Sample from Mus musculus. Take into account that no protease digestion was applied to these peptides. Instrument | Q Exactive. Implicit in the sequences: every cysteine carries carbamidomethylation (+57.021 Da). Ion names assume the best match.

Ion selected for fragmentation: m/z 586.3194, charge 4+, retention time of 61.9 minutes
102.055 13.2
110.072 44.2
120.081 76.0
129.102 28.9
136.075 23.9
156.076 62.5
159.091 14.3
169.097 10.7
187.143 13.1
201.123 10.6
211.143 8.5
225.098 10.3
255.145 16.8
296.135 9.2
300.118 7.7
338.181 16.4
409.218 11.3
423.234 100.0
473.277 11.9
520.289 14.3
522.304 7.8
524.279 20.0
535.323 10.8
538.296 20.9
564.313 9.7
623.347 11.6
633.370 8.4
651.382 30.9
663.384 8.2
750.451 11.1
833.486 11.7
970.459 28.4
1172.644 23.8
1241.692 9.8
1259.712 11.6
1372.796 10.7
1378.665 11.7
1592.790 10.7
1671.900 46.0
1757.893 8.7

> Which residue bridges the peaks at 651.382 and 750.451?
A residue mass of 99.068, that of valine (V), matches the observed gap of 99.069.

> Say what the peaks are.
110.07 = imm H | 120.08 = imm F | 156.08 = y1 | 169.10 = PA internal | 201.12 = b2 | 211.14 = LP internal | 225.10 = SH internal | 255.15 = y2 | 296.14 = ASH internal | 300.12 = PSD internal | 338.18 = b3 | 409.22 = LASH internal | 423.23 = y4 | 520.29 = b5-H2O | 524.28 = y5 | 538.30 = b5 | 633.37 = b6-H2O | 651.38 = b6 | 750.45 = b7 | 833.49 = b8-H2O | 970.46 = y9 | 1241.69 = b12-H2O | 1259.71 = b12 | 1372.80 = b13 | 1378.67 = y13 | 1592.79 = y15 | 1671.90 = b16

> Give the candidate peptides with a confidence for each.
LSHSLLVTLASHLPSDFTPAVH (prob. 0.99)

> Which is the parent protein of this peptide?
Hemoglobin subunit alpha (HBA, P01966, Bos taurus), residues 102 to 123.

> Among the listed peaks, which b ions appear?
b2, b3, b5, b6, b7, b12, b13 and b16.

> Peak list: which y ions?
y1, y2, y4, y5, y9, y13 and y15.

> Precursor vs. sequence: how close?
By calculation the m/z is 586.3180, which means an error of +2.3 ppm.